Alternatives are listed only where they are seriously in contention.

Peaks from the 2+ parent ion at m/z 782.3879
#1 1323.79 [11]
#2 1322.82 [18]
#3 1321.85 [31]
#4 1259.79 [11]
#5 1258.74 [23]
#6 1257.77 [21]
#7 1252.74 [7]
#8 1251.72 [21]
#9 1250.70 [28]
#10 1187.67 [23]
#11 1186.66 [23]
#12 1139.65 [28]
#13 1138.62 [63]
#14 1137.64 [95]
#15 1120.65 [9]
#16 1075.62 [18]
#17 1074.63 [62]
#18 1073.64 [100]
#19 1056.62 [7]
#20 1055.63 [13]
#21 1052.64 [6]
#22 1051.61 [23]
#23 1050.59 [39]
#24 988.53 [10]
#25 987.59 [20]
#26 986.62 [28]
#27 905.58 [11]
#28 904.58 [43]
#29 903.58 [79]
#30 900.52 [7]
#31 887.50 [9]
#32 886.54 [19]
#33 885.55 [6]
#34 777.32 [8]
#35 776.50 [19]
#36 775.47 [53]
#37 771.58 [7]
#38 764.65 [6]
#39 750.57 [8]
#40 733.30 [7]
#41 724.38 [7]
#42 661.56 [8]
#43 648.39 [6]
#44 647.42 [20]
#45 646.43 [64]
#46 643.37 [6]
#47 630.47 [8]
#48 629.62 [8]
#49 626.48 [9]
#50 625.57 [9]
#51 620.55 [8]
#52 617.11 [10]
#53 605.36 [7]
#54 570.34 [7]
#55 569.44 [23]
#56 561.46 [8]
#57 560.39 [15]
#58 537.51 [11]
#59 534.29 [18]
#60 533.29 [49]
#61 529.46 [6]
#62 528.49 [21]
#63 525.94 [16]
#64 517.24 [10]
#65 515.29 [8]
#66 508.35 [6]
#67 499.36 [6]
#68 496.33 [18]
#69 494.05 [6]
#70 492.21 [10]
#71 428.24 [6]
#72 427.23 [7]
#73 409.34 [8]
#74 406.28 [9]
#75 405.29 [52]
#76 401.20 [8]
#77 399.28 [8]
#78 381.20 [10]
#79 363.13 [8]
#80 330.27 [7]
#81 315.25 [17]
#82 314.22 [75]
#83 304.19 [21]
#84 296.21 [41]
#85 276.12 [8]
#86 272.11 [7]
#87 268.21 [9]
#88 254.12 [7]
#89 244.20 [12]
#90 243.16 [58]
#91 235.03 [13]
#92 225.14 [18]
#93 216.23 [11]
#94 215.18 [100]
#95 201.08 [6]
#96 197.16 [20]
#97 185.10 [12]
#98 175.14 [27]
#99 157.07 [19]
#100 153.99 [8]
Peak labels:
ion	m/z
y1+	175.14
y2+	304.19
y3+	405.29
y4+	533.29
y5+	646.43
y6+	775.47
y7+	903.58
y8+	1050.59
y8++	525.94
y9+	1137.64
y9++	569.44
y10+	1250.70
y11+	1321.85
b2+	243.16
b3+	314.22
b4+	427.23
y4-H2O+	515.29
y7-H2O+	885.55
y7-NH3+	886.54
b2-H2O+	225.14
b3-H2O+	296.21
b4-H2O+	409.34
b5-H2O+	496.33
b6-H2O+	643.37
b7-H2O+	771.58
b8-H2O+	900.52
a2+	215.18
a4+	399.28
y3+ isotope	406.28
y4+ isotope	534.29
y5+ isotope	647.42
y6+ isotope	776.50
y7-NH3+ isotope	887.50
y7+ isotope	904.58
y8+ isotope	1051.61
y9+ isotope	1138.62
y10+ isotope	1251.72
y11+ isotope	1322.82
Assignment: EIALSM(ox)QELQTER
Confidence in the match: 99%
Modified residues: oxidation on M6
Monoisotopic mass: 1562.7610 Da
Precursor error: +0.1 ppm
Intensity explained: 59%
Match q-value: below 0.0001
Precursor neutral mass: 1562.761 Da
Order not fixed by the main ion series: E1-I2

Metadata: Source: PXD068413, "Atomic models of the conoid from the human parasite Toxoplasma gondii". The analysed material came from Toxoplasma gondii. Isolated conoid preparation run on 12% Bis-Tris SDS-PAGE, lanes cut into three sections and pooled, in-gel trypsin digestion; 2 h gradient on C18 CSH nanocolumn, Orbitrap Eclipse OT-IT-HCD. Digest: trypsin. For these measurements the instrument was Orbitrap Eclipse. MS2 resolution: low (0.5 m/z tolerance).